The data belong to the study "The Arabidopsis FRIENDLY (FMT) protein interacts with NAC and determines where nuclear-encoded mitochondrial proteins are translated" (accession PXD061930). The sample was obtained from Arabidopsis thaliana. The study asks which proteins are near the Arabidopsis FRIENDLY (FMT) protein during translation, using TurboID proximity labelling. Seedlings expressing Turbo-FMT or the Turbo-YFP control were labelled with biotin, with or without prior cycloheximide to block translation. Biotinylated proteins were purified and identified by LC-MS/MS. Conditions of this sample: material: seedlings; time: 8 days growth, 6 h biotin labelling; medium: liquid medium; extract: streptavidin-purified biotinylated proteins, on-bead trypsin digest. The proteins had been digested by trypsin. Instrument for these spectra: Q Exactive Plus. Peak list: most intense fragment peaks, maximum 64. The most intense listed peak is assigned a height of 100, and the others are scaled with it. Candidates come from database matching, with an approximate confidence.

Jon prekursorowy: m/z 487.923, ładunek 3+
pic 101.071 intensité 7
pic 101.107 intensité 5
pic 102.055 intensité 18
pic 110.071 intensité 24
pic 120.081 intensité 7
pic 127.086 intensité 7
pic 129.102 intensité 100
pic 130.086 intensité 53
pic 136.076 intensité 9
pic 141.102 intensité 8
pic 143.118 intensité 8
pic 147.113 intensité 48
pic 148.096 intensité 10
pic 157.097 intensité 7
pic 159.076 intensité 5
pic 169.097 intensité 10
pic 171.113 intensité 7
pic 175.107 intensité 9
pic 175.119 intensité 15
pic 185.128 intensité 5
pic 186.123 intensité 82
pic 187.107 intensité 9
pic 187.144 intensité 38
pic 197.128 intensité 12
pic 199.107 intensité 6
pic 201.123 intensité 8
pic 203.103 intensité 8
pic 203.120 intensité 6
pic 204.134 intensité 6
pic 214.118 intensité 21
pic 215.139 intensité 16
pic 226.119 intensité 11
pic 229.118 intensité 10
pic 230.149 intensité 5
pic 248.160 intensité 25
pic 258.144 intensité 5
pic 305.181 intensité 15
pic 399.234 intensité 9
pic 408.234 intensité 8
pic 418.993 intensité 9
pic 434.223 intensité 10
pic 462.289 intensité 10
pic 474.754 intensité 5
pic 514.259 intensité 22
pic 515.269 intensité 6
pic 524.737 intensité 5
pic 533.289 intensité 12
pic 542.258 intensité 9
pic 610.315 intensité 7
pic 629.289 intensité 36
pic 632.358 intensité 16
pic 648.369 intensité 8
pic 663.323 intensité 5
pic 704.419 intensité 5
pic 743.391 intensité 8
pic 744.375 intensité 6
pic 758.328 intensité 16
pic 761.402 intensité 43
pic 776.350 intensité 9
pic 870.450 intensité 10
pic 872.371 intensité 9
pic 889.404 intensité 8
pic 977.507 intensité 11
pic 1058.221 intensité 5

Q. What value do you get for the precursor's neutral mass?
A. (m/z − 1.00728) × 3 = 1460.747 Da.

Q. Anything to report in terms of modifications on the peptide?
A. No, none to report.

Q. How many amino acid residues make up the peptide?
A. Residue count: 12.

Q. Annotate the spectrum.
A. 147.113 [y1], 248.160 [y2], 462.289 [y4], 704.419 [y6], 474.754 [y8++], 399.234 [b3], 514.259 [b4], 629.289 [b5], 758.328 [b6], 872.371 [b7], 129.102 [y1-H2O], 130.086 [y1-NH3], 230.149 [y2-H2O], 408.234 [y7-H2O++], 542.258 [b9-H2O++], 101.107 [Imm-K], 102.055 [Imm-E]

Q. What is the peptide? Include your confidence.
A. REIDDENKTLTK (confidence 0.99)

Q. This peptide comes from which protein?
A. AT4G23670 protein (At4g23670, Q9SUR0), residues 73 to 84; the same sequence is also encoded elsewhere (other genes: 1).

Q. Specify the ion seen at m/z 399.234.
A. The peak at m/z 399.234 belongs to b3, i.e. the first 3 residues (REI), charge 1+.

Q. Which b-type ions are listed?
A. b3, b4, b5, b6 and b7.